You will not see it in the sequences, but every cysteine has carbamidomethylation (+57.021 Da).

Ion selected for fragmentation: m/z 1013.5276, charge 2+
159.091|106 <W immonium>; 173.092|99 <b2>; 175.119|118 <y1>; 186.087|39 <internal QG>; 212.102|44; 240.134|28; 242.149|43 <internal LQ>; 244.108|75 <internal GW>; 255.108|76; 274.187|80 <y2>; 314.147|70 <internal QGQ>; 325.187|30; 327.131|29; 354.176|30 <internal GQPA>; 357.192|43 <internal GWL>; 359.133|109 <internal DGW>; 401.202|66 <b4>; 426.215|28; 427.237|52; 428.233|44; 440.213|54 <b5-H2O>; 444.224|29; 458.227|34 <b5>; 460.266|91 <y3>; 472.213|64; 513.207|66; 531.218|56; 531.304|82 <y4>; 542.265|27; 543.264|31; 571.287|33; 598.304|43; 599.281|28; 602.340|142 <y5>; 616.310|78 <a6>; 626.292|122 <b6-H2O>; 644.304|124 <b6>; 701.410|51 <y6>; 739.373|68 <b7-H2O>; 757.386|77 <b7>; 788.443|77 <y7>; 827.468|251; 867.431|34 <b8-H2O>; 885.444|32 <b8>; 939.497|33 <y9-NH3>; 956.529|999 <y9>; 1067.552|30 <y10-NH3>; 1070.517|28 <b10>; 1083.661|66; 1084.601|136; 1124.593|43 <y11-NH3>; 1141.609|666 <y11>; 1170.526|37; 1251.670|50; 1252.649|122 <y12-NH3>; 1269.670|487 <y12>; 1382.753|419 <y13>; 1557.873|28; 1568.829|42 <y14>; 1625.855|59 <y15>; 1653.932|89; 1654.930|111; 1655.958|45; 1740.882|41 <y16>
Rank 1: TALDGWLQGQPASVAAWVR
Match confidence: near certain, 99%
Molecular formula: C92H140N26O26
Precursor mass error: -1.3 ppm
Intensity explained: 76%
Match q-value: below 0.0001
Organism: Ruegeria pomeroyi
Neutral mass: 2025.041 Da
Order taken from the database: T1-A2, G9-Q10, P11-A12

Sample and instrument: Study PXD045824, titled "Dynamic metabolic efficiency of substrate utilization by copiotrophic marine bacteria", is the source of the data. Species listed for the study: Alteromonas macleodii and Ruegeria pomeroyi DSS-3. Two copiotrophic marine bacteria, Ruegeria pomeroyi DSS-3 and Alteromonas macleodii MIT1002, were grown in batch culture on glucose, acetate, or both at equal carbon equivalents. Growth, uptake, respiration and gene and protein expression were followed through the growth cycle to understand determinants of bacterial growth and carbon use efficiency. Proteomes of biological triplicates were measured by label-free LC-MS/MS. The digesting enzyme was trypsin. The spectra were recorded on Orbitrap Fusion.